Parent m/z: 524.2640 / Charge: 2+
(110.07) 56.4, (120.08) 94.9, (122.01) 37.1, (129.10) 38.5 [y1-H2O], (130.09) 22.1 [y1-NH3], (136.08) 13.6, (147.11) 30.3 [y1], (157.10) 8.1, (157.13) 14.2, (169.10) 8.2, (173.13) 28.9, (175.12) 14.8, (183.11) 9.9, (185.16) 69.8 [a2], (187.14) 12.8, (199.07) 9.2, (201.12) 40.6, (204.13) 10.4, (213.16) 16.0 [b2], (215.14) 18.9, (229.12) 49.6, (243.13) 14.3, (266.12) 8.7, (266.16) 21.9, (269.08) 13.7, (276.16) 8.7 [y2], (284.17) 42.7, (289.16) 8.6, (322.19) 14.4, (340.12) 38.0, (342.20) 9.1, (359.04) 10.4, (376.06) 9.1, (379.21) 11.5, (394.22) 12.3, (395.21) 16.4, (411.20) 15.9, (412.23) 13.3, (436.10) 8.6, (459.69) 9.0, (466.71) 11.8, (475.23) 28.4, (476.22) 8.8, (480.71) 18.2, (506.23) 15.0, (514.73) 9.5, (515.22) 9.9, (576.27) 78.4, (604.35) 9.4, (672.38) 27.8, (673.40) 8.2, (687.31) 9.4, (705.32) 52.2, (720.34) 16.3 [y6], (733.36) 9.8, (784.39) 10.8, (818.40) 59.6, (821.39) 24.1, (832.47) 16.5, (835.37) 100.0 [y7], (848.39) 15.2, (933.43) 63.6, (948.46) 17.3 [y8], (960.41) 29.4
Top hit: VIDSLEDEK, 0.90
Formula: C44H74N10O19 | Cleavages seen: 5 of 8
Another precursor seems to contribute: IDLETGENR [z=2] - y1 = 175.12 | b2 = 229.12 | y2 = 289.16 | b3 = 342.20 | y4 = 475.23 | y5 = 576.27 | y6 = 705.32 | y7 = 818.40 | y8 = 933.43

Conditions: organism=Rattus norvegicus. Conditions of this sample: strain: BXH6 recombinant inbred; material: liver; genotype: Tuft1 nonsense mutant. The protease used was trypsin. Instrument and fragmentation method: Orbitrap Exploris 480, HCD.